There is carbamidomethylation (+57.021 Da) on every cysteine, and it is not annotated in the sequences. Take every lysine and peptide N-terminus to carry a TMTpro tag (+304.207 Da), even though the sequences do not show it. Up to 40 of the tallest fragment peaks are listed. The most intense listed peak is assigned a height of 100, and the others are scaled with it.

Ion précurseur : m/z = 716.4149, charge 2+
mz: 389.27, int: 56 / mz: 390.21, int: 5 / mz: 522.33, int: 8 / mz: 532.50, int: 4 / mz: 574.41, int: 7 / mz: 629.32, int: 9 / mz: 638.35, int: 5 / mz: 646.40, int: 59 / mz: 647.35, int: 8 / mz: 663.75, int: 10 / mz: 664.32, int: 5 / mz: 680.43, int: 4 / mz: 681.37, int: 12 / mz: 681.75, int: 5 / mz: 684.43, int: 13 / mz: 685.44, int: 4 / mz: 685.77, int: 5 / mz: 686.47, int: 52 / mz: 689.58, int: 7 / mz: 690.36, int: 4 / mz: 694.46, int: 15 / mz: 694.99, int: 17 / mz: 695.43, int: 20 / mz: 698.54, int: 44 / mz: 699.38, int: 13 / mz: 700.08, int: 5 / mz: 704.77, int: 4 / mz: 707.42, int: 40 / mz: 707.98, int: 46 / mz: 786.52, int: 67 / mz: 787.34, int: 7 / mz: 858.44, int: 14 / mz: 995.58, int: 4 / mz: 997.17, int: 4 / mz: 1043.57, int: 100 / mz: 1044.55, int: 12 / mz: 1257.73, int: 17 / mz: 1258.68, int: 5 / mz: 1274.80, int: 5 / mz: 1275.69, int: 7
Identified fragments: 389.27 [y3]; 390.21 [y3 M+1]; 522.33 [b7++]; 574.41 [b2]; 629.32 [y6-NH3]; 646.40 [y6]; 647.35 [y6 M+1]; 707.42 [prec-H2O++]; 786.52 [b4]; 787.34 [b4 M+1]; 858.44 [y8]; 1043.57 [b7]; 1044.55 [b7 M+1]; 1257.73 [b9]; 1258.68 [b9 M+1]
Sequence: LRPDAADTLR, strong
PTMs: only the fixed ones; Formula: C55[13C]7H107N17[15N]2O19; Mass error: -1.0 ppm; Intensity explained: 57%; Bonds covered: 4 of 9; Precursor neutral mass: 1430.815 Da; Order taken from the database: L1-R2, P3-D4, A5-D7, T8-L9

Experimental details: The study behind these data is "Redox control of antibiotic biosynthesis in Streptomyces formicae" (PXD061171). Biological source: Streptomyces formicae. Recorded for this sample: material: whole-cell biomass; medium: SFM agar; time: 5 days growth. The digestion used trypsin. Instrument: Orbitrap Eclipse (fragmentation by CID). Fragment tolerance: 0.5 m/z.